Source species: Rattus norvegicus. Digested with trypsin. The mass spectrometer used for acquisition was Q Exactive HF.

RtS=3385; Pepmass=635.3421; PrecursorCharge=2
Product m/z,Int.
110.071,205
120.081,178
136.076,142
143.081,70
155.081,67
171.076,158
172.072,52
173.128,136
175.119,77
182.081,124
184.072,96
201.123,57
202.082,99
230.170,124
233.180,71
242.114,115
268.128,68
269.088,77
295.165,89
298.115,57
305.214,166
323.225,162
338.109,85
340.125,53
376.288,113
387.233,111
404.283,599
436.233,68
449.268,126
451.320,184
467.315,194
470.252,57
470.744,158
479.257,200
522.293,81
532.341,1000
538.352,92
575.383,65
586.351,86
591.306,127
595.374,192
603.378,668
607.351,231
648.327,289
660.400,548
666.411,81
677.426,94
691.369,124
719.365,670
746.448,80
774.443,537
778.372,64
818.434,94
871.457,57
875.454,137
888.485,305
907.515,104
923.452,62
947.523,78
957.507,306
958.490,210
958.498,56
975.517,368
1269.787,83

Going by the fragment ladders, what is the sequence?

The precursor appears at m/z 635.3421 with charge 2+; its neutral mass is 1268.670 Da.

From the N-terminus, the b series, with one proton (1.007) as its origin:
b1 404.283: +403.276 = V with the terminal +304.21
b2 532.341: +128.058 = Q
b3 603.378: +71.037 = A
b4 660.400: +57.022 = G
b5 774.443: +114.043 = N
b6 888.485: +114.042 = N
b7 975.517: +87.032 = S
Remaining mass between the last b ion and MH+ - H2O: 276.15 = maybe L/I + Y; order not shown

From these steps alone: [TMTpro]-VQAGNNS<gap 276.15>.

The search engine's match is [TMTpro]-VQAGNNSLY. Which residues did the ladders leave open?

LY weighs 276.147, for the gap of 276.15.
Whole peptide: calculated 1268.669 Da, measured 1268.670.

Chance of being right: 99%
Assigned peaks:
immonium Y: 136.076
internal GN: 172.072
internal SL-CO: 173.128
y1: 182.081
internal NS-H2O: 184.072
internal SL: 201.123
internal NS: 202.082
y2: 295.165
whole tag: 305.214
a1: 376.288
b1: 404.283
b2: 532.341
a3: 575.383
b3-NH3: 586.351
b3: 603.378
b4: 660.400
a5: 746.448
b5: 774.443
b6-NH3: 871.457
b6: 888.485
a7: 947.523
b7-H2O: 957.507
b7-NH3: 958.490
b7: 975.517